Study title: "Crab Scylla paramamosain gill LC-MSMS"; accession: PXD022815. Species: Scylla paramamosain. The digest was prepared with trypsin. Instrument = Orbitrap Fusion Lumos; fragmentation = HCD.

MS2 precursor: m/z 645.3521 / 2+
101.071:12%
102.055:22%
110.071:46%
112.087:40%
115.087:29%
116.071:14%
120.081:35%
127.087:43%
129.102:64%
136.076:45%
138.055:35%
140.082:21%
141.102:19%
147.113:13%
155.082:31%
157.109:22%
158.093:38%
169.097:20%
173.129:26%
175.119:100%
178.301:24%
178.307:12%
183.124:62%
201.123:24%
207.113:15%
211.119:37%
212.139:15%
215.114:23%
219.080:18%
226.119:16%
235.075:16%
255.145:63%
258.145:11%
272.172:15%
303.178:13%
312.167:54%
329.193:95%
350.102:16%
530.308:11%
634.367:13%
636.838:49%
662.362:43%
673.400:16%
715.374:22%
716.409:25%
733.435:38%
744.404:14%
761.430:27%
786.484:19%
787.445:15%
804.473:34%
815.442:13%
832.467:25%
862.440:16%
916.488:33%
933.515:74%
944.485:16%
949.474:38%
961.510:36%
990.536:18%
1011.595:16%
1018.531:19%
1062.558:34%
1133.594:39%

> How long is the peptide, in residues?
A total of 12 residues.

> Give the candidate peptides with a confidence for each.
{"RALSFSVAEGPR": "high, 99%"}

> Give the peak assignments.
- y1, 175.119
- y3, 329.193
- a9, 933.515
- y2-NH3, 255.145
- y3-NH3, 312.167
- parent-NH3²⁺, 636.838
- internal GP-CO, 127.087
- b6, 662.362
- immonium R-NH3, 112.087
- y11, 1133.594
- a7, 733.435
- y9, 949.474
- y1-NH3, 158.093
- b2-NH3, 211.119
- b9, 961.510
- immonium F, 120.081
- a8, 804.473
- y10, 1062.558
- internal GP, 155.082
- b7, 761.430
- internal LS-CO, 173.129
- b8, 832.467
- internal LS, 201.123
- y7, 715.374
- immonium E, 102.055
- y1-H2O, 157.109
- b10, 1018.531
- a10, 990.536
- b9-NH3, 944.485
- y8, 862.440
- y2, 272.172
- b7-NH3, 744.404
- b8-NH3, 815.442
- a6, 634.367
- internal SVA, 258.145

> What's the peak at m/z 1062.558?
The identity of the m/z 1062.558 peak is y10: the last 10 residues (LSFSVAEGPR), charge 1+.

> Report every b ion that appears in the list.
b6, b7, b8, b9 and b10.

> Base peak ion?
At m/z 175.119 the ion is y1, which denotes the last residue (R), charge 1+.

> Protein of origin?
Clotting protein (A0A3G1VUM8), residues 338 to 349 (shared; other genes: 1).